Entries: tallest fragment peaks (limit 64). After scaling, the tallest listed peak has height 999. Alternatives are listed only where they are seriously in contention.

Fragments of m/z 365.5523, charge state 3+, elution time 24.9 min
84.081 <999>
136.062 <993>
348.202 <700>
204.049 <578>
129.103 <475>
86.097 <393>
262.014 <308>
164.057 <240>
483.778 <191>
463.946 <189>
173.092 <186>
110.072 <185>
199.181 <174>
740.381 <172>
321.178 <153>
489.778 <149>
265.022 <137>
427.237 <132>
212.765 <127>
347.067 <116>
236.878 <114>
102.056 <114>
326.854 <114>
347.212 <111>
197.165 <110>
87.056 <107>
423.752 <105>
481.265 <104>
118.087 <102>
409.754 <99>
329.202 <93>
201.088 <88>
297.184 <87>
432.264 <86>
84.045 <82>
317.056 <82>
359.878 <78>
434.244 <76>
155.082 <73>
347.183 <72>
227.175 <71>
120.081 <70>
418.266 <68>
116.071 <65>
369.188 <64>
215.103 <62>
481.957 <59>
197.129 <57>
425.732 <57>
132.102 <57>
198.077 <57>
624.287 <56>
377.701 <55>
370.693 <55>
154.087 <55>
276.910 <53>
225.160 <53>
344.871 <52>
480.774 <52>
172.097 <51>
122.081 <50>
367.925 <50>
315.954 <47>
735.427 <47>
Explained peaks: y1 +V = 118.087, y3 +HN = 369.188, y6 +NTR = 740.381, y6(2+) = 370.693, y7(2+) +L = 427.237, y8(2+) +L = 483.778, b7(2+) = 432.264, y2-NH3 = 215.103, b2-NH3 = 225.160, b7-NH3(2+) = 423.752, b8-NH3(2+) = 480.774, parent-NH3(3+) = 359.878, immonium K-NH3 = 84.081, immonium L/I = 86.097, immonium N = 87.056, immonium H = 110.072
Putative peptide: KLLNTRHNV
Conf.: firm
Elemental formula: C47H83N17O13
Precursor error: -0.5 ppm
Intensity explained: 29%
Bond coverage: 6 of 8
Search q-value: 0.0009
Observed mass: 1093.635 Da
Order taken from the database: N4-R6

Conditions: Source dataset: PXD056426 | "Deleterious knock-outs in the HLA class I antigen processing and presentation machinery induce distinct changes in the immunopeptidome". The biological source of the sample is Homo sapiens. Conditions of this sample: strain: HAP1; material: cultured cells; extract: HLA class I immunopeptides (W6/32 immunoprecipitation). These are peptides measured without any protease digest. Instrument: Q Exactive HF, HCD.